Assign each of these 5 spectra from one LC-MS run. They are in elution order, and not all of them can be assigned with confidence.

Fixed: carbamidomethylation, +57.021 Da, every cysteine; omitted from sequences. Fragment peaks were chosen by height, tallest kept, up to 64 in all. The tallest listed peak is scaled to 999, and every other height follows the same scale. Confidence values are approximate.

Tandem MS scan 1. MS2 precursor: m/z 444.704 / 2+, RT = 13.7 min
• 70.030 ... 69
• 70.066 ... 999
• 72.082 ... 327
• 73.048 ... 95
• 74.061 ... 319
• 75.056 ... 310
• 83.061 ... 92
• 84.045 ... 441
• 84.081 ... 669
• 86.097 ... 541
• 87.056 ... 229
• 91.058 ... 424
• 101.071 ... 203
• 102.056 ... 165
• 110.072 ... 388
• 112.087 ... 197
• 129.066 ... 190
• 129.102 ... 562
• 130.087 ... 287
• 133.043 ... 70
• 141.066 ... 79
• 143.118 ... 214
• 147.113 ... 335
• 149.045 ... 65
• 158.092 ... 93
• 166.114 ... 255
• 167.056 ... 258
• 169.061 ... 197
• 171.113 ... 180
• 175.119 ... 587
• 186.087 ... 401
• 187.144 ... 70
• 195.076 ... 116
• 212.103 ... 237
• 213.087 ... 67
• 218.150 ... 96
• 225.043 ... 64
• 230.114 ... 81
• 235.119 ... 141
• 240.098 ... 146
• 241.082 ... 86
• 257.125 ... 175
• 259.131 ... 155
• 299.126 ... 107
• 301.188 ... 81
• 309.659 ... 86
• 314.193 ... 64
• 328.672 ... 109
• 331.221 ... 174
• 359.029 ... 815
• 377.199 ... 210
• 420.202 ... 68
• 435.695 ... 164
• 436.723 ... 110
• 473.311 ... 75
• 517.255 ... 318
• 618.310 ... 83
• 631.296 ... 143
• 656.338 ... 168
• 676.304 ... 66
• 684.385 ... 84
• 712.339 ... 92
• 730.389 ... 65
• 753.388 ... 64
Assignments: 175.119 = y1 | 420.202 = y3 | 517.255 = y4 | 259.131 = y4++ | 631.296 = y5 | 158.092 = y1-NH3 | 240.098 = b2-H2O | 241.082 = b2-NH3 | 101.071 = a1 | 230.114 = a2 | 435.695 = parent-H2O++ | 70.066 = immonium P | 84.045 = immonium E-H2O | 87.056 = immonium N | 102.056 = immonium E | 112.087 = immonium R-NH3
Top candidate: QENPNMR, probability 0.98
Intensity explained: 29% | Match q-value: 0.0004 | Protein's organism: Homo sapiens

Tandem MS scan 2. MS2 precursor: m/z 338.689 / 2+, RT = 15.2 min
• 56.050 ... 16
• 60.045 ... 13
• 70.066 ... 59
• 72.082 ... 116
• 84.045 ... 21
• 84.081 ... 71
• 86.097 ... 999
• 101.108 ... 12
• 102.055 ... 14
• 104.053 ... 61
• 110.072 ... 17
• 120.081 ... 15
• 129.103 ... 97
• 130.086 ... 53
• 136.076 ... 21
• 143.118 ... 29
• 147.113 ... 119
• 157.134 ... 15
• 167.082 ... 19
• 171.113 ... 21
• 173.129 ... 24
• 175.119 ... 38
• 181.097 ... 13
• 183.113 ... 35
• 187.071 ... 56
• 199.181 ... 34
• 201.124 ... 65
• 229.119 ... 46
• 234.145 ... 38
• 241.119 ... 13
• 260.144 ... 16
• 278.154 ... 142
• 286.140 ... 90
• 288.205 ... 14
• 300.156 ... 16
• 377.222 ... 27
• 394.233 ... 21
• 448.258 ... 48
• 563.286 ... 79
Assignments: no ion series assigned
Top candidate: no reliable match

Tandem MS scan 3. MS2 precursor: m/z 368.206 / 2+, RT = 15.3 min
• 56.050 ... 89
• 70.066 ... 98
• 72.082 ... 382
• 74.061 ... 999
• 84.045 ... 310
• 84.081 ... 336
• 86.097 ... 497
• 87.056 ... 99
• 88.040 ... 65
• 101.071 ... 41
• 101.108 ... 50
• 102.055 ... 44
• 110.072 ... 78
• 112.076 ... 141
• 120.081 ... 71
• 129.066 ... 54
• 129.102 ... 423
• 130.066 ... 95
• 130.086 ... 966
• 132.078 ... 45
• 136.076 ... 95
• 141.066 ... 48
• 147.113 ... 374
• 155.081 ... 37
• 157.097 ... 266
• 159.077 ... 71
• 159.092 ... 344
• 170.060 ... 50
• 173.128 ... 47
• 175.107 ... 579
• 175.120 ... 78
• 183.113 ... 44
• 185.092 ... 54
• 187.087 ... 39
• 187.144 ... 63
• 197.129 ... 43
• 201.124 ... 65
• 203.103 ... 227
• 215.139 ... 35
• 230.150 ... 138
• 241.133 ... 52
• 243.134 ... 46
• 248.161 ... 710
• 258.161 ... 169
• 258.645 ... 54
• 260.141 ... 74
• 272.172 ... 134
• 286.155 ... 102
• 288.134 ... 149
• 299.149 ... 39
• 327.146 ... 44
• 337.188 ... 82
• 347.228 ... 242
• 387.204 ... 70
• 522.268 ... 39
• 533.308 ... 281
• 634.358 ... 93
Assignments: no ion series assigned
Top candidate: unknown

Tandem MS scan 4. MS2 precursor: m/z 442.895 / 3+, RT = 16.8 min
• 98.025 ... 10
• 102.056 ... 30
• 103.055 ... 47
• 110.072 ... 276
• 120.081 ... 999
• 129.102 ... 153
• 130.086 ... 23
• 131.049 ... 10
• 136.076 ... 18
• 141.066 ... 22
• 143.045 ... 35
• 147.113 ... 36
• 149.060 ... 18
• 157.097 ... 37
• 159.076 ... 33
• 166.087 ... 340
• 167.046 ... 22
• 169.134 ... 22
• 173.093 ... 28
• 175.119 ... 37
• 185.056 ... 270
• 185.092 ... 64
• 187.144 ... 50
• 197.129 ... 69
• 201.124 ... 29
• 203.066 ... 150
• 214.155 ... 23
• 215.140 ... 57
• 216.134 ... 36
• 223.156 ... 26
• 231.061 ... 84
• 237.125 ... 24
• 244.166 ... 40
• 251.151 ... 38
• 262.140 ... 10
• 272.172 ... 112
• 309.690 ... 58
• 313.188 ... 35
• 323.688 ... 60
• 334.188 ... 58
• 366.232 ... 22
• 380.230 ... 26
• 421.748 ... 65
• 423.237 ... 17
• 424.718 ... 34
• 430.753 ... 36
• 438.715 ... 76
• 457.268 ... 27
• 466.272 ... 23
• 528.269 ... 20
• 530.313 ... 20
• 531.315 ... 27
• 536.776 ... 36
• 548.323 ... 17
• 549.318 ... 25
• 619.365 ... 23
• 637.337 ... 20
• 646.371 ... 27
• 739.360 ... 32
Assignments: 147.113 = y1 | 216.134 = b2 | 166.087 = b3++ | 129.102 = y1-H2O | 130.086 = y1-NH3 | 201.124 = y2-NH3 | 251.151 = y5-H2O++ | 136.076 = immonium Y
Top candidate: KSDAGWYTLSAK, probability 0.80

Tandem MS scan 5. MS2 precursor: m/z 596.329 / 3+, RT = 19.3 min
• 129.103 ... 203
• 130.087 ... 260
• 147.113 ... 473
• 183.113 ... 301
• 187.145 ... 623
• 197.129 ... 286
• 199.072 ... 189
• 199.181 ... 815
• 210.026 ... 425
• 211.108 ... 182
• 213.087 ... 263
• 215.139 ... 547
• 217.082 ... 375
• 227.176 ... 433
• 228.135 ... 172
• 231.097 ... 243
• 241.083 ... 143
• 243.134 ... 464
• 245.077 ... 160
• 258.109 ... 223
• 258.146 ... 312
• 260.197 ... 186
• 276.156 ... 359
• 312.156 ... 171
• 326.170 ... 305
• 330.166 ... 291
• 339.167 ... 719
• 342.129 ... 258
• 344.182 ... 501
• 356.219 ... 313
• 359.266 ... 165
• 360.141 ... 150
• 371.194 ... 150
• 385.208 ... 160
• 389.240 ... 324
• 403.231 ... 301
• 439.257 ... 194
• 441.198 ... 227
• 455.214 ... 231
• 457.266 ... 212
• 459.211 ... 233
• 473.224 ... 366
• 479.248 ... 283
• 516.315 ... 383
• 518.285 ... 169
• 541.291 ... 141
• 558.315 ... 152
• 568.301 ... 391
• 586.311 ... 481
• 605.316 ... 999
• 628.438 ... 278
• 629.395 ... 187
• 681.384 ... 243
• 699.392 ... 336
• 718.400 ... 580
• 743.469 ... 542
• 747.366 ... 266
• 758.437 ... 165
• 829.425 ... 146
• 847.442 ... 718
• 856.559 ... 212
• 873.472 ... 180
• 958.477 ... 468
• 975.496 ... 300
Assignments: 147.113 = y1 | 276.156 = y2 | 389.240 = y3 | 518.285 = y4 | 605.316 = y5 | 718.400 = y6 | 847.442 = y7 | 975.496 = y8 | 227.176 = b2 | 356.219 = b3 | 457.266 = b4 | 586.311 = b5 | 699.392 = b6 | 129.103 = y1-H2O | 130.087 = y1-NH3 | 258.146 = y2-H2O | 829.425 = y7-H2O | 958.477 = y8-NH3 | 479.248 = y8-H2O++ | 439.257 = b4-H2O | 568.301 = b5-H2O | 681.384 = b6-H2O | 199.181 = a2 | 558.315 = a5 | 199.072 = SE-H2O internal | 213.087 = ET-H2O internal | 215.139 = LE-CO internal | 217.082 = SE internal | 231.097 = ET internal | 243.134 = LE internal | 258.109 = QE internal | 312.156 = EIS-H2O internal | 326.170 = LET-H2O internal | 330.166 = EIS internal | 342.129 = ETE-H2O internal | 344.182 = LET internal | 360.141 = ETE internal | 371.194 = LQE internal | 459.211 = EISE internal | 473.224 = LETE internal
Top candidate: LLETELLQEISEIEK, probability 0.99
Intensity explained: 68% | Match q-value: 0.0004 | Protein's organism: Homo sapiens

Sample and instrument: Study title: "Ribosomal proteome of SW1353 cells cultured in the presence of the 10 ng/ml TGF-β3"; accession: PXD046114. Sample origin: Homo sapiens. Cycloheximide-stalled cytoplasmic extracts; ribosomes pelleted through sucrose cushion; RapiGest, DTT/iodoacetamide, trypsin/Lys-C digestion; 500 ng on nano-LC (30 min gradient) with Q Exactive HF, data-dependent label-free quantification. Digested with trypsin. Data were collected on Q Exactive HF.